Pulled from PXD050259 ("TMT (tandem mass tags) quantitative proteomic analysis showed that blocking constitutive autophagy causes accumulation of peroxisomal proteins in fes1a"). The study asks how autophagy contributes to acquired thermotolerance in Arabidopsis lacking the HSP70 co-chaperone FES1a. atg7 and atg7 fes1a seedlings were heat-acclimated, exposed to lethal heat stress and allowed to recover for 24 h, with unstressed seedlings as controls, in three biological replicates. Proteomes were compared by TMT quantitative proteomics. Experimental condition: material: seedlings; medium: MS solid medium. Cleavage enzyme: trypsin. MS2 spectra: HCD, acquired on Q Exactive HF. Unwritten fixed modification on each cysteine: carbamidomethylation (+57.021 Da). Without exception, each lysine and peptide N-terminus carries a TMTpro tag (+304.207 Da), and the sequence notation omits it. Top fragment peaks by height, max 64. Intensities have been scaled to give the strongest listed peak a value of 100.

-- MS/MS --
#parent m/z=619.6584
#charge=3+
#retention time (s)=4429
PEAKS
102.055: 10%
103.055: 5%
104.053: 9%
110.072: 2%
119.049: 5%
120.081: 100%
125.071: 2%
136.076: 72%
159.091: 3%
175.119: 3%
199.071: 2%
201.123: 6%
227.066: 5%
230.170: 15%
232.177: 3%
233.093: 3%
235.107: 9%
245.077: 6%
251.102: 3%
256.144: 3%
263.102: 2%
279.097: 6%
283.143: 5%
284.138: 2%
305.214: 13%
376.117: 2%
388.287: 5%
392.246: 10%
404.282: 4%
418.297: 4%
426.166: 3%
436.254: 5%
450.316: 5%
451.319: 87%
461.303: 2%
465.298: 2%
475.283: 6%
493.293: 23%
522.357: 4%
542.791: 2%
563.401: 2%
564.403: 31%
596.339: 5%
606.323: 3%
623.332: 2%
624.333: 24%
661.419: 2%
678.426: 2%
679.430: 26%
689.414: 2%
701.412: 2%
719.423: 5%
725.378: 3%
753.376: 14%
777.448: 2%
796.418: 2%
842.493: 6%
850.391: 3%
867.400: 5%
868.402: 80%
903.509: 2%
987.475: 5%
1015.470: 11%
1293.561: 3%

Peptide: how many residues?
Peptide length = 10 residues.

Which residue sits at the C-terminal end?
K, lysine.

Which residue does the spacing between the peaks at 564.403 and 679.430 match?
For a gap of 115.027, the match is aspartate (D), with residue mass 115.027.

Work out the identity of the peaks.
{"immonium E": 102.055, "immonium M": 104.053, "immonium F": 120.081, "immonium Y": 136.076, "internal-ED-H2O": 227.066, "internal-TM": 233.093, "internal-DF-CO": 235.107, "internal-ED": 245.077, "internal-YD-CO": 251.102, "internal-DF": 263.102, "internal-YD": 279.097, "whole tag": 305.214, "internal-MED": 376.117, "b1": 392.246, "internal-DFY": 426.166, "y1": 451.319, "a2": 465.298, "b2-H2O": 475.283, "b2": 493.293, "y2": 564.403, "a3": 596.339, "b3-H2O": 606.323, "b3": 624.333, "y3-H2O": 661.419, "y3": 679.430, "a4": 725.378, "b4": 753.376, "y4": 842.493, "b5-H2O": 850.391, "b5": 868.402, "a6": 987.475, "b6": 1015.470, "b8": 1293.561}

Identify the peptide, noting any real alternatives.
STMEDFYDIK
Confidence: 0.99
Could also be: none close

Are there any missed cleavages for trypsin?
No.

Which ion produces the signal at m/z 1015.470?
The signal at m/z 1015.470 is annotated b6: the first 6 residues (STMEDF), charge 1+.

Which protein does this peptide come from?
Probable protein phosphatase 2C 76 (At5g53140, Q94AT1), residues 112 to 121 (shared; other genes: 1).